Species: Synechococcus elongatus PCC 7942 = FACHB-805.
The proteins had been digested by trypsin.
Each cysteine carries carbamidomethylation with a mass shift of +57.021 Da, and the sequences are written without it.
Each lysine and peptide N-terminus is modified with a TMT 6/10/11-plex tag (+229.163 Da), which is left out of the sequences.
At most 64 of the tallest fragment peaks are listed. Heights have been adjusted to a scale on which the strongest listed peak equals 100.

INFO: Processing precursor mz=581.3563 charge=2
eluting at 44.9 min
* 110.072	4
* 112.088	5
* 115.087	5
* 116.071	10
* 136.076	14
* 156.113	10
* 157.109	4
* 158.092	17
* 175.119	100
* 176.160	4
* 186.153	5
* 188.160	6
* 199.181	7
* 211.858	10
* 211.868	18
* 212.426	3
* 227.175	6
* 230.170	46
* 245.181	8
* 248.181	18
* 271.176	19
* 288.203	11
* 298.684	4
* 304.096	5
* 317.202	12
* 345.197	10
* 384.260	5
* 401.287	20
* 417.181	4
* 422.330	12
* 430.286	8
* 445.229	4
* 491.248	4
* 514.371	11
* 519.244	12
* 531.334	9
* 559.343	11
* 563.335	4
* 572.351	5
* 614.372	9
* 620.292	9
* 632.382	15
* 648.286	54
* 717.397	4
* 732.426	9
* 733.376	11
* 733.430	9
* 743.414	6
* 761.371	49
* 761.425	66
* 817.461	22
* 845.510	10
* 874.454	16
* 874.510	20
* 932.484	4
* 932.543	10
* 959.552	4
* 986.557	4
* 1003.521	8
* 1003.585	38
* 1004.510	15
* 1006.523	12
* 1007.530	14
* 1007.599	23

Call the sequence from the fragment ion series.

Neutral mass 1160.698 Da (precursor m/z 581.3563, 2+).

The y-ion series, read from the C-terminus, with a start of 19.018 (water plus a proton):
y1 175.119: +156.101 = R
y2 288.203: +113.084 = L/I
y3 401.287: +113.084 = L/I
y? 732.426: +331.139 = a stretch of undetermined residues
y? 845.510: +113.084 = L/I
From the end of the y ladder to the whole peptide (MH+): 316.20 = S with the terminal +229.16

The b-ion series, read from the N-terminus, with a start of 1.007 (one proton):
b1 317.202: +316.195 = S with the terminal +229.16
b2 430.286: +113.084 = L/I
b3 531.334: +101.048 = T
b4 632.382: +101.048 = T
b5 761.425: +129.043 = E
b6 874.510: +113.085 = L/I
Last b ion to MH+ minus water: 269.18 = a gap (could be L/I + R, in either order)

So the match is SLTTEIIR, and its mass works out to 1160.697 Da. Caveat: nothing in these steps tells L from I.

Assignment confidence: almost certain, 99%
Peaks accounted for: y1 (175.119); y2 (288.203); y3 (401.287); y6 (732.426); y7 (845.510); b1 (317.202); b2 (430.286); b3 (531.334); b4 (632.382); b5 (761.425); b6 (874.510); y1-H2O (157.109); y1-NH3 (158.092); y2-NH3 (271.176); y3-NH3 (384.260); b4-H2O (614.372); b5-H2O (743.414); a5 (733.430); p-H2O++ (572.351); internal LTTE (445.229); immonium R-NH3 (112.088); whole tag (230.170)